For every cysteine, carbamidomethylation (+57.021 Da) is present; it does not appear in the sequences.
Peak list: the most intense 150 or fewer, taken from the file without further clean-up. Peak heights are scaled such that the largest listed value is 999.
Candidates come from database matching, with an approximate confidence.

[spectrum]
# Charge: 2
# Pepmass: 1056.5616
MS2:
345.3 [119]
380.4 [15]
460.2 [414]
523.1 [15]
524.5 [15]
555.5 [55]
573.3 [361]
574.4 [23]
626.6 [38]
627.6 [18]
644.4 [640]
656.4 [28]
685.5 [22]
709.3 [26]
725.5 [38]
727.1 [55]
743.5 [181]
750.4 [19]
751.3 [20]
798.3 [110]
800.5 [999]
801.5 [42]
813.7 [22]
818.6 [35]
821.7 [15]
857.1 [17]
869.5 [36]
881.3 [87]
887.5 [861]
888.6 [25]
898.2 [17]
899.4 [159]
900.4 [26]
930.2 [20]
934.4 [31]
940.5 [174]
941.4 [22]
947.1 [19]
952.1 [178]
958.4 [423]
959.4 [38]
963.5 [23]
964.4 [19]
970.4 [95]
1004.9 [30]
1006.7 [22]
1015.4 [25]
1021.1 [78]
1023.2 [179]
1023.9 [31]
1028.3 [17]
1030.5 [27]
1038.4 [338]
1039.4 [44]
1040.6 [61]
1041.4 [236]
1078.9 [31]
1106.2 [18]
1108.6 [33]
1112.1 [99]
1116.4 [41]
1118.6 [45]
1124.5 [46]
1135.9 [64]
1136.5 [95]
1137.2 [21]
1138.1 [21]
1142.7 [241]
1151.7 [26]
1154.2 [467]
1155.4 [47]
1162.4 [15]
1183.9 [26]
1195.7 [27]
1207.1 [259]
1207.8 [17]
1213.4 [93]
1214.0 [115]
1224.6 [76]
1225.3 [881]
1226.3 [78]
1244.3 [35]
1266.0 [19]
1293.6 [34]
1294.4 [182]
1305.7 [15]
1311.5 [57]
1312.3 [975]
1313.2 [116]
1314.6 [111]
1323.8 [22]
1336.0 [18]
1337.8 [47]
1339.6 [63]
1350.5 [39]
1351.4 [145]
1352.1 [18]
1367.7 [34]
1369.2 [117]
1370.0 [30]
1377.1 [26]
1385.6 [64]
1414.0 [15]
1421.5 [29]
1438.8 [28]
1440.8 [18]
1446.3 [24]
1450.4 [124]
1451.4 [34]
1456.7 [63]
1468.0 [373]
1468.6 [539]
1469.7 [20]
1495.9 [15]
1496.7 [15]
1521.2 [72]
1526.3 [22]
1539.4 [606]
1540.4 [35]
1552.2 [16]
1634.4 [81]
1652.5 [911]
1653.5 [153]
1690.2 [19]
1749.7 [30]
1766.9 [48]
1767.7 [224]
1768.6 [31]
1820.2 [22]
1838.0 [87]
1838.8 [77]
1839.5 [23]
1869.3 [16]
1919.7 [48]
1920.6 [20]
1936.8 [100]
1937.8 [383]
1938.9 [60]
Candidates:
* DQLADIAATAALASGVALDAVR (very high)
Calculated mass: 2111.1222 Da
Matched intensity: 70%
Cleavages seen: 15 of 21
What each peak is: y(8) = 800.5 | b(14) = 1312.3 | b(18) = 1652.5 | b(13) = 1225.3 | y(9) = 887.5 | y(6) = 644.4 | b(16) = 1468.6 | b(12) = 1154.2 | y(10) = 958.4 | y(4) = 460.2 | b(21) = 1937.8 | y(5) = 573.3 | y(12) = 1142.7 | b(11) = 1041.4 | b(19) = 1767.7 | b(14)-18 = 1294.4 | y(7) = 743.5 | b(10)-18 = 952.1 | y(10)-18 = 940.5 | b(9) = 899.4 | b(18) iso1 = 1653.5 | b(15)-18 = 1351.4 | y(3) = 345.3 | b(14) iso1 = 1313.2 | y(14) = 1314.6 | b(8) = 798.3 | b(10) = 970.4 | b(12)-18 = 1136.5 | y(13) = 1213.4 | b(9)-18 = 881.3 | b(13) iso1 = 1226.3 | y(15) = 1385.6 | y(16) = 1456.7 | b(21) iso1 = 1938.9 | b(7) = 727.1 | b(12) iso1 = 1155.4 | y(12)-18 = 1124.5 | y(8) iso1 = 801.5 | y(10) iso1 = 959.4 | y(15)-18 = 1367.7 | b(19) iso1 = 1768.6 | b(19)-18 = 1749.7 | b(6) = 656.4 | y(16)-18 = 1438.8 | y(13)-18 = 1195.7 | b(9) iso1 = 900.4 | b(7)-18 = 709.3 | y(9) iso1 = 888.6 | y(5) iso1 = 574.4 | b(16) iso1 = 1469.7

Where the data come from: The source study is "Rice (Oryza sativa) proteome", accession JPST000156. The sample was obtained from Oryza sativa. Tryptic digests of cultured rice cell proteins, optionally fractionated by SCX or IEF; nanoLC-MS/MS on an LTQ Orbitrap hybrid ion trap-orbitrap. Experimental condition: material: undifferentiated cultured cells; extract: tryptic digest; fraction: IEF fraction 1. The proteins were cleaved with trypsin. The measurements were made on LTQ Orbitrap. Expect fragment mass errors of up to 0.5 m/z.